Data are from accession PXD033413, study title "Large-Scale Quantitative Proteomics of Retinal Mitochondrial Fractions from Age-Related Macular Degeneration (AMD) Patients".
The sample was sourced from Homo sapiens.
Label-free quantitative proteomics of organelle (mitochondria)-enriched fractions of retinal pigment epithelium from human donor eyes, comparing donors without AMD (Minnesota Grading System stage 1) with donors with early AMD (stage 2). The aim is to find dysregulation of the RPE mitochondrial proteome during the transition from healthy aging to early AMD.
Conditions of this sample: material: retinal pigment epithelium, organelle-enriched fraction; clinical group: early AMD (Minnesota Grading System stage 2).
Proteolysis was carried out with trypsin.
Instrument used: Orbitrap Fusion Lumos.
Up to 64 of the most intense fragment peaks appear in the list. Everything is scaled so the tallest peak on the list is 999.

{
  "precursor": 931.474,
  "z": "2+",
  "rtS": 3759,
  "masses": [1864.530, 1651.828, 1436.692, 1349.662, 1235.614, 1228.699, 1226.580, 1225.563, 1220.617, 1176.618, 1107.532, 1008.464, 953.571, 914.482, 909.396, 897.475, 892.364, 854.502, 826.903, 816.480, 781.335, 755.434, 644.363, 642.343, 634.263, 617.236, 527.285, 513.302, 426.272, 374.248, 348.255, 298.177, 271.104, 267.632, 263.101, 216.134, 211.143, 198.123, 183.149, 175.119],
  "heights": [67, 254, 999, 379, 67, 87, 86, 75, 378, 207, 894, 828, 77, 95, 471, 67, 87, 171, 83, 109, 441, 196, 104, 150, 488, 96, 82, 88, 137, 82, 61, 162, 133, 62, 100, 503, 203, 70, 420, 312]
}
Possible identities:
1. PISKSEIVVQFPC[+57.0215]SDR (99%)
Modified residues: carbamidomethylation on C13
Matched intensity: 84%
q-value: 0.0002
Protein match: Retinoid isomerohydrolase (RPE65, Q16518)
Organism: Homo sapiens
Fragment annotation:
175.12	y1+
634.26	y5+
781.34	y6+
909.40	y7+
1008.46	y8+
1107.53	y9+
1220.62	y10+
1349.66	y11+
1436.69	y12+
1651.83	y14+
211.14	b2+
298.18	b3+
426.27	b4+
513.30	b5+
642.34	b6+
755.43	b7+
854.50	b8+
953.57	b9+
1228.70	b11+
617.24	y5-NH3+
892.36	y7-NH3+
183.15	a2+
198.12	internal-SK-H2O
216.13	internal-SK